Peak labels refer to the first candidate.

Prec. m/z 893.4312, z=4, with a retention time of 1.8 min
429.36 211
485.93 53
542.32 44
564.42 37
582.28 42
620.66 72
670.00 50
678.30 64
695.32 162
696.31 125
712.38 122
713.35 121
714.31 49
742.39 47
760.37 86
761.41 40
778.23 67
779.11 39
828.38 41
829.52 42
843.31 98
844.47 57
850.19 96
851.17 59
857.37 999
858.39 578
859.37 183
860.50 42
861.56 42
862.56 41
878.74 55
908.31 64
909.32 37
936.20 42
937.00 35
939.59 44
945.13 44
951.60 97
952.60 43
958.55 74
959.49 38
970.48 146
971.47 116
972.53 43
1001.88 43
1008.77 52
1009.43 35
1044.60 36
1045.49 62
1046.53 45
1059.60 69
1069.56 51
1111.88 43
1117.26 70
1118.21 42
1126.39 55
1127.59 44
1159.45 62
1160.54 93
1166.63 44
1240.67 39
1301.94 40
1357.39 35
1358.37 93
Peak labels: 760.37 [y7], 857.37 [y8], 429.36 [y8 2+], 970.48 [y9], 1069.56 [y10], 951.60 [y18 2+], 1240.67 [b12], 742.39 [y7-H2O], 582.28 [b6-H2O], 695.32 [b7-H2O], 761.41 [y7 iso1], 858.39 [y8 iso1], 971.47 [y9 iso1]
Plausible peptides:
* EANN(deam)LGIPVFAIVDTNSDPDGVDFVIPGNDDAIR	20%
* EAN(deam)NLGIPVFAIVDTNSDPDGVDFVIPGNDDAIR	20%
Measured neutral mass: 3569.696 Da

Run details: Digestion: trypsin. Mass spectrometer used: LTQ Orbitrap Velos. Fragment masses are of low resolution, good to about 0.5 m/z.